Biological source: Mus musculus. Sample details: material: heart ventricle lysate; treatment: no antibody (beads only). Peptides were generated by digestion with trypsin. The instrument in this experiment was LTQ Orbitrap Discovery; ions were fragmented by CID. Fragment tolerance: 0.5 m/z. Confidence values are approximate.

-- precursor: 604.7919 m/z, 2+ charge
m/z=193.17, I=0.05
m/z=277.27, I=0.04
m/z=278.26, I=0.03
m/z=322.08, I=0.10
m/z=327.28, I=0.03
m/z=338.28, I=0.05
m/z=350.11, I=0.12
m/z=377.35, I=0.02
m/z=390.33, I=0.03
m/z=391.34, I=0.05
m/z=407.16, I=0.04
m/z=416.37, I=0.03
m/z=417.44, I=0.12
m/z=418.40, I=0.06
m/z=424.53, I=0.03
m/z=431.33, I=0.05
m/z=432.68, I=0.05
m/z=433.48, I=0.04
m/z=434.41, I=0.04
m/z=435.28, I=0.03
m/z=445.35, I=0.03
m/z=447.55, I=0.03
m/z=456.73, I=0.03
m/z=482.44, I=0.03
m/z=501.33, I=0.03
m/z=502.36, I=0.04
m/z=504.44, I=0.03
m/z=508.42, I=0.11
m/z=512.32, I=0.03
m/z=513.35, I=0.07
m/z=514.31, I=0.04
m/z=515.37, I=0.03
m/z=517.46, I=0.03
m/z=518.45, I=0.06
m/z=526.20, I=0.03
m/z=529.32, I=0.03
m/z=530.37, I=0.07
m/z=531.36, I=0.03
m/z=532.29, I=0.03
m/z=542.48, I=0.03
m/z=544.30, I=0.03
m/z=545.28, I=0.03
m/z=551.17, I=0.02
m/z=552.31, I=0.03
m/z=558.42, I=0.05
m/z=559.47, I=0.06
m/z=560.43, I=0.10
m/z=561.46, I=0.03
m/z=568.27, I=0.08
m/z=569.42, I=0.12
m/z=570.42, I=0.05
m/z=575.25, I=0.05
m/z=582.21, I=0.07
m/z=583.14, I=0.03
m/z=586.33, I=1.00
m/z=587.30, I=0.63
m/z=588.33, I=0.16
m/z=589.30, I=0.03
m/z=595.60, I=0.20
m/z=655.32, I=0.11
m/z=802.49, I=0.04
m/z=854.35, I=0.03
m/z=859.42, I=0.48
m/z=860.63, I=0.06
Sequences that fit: {"(+57.02)-YEGFFGLYR": "60%", "none of these": "40%"}
Neutral mass: 1207.569 Da
Interpreted peaks: 859.42 [y7+], 595.60 [precursor-H2O++], 350.11 [b2+], 655.32 [y5+], 508.42 [y4+], 322.08 [a2+], 193.17 [a1+], 338.28 [y2+], 802.49 [y6+], 407.16 [b3+]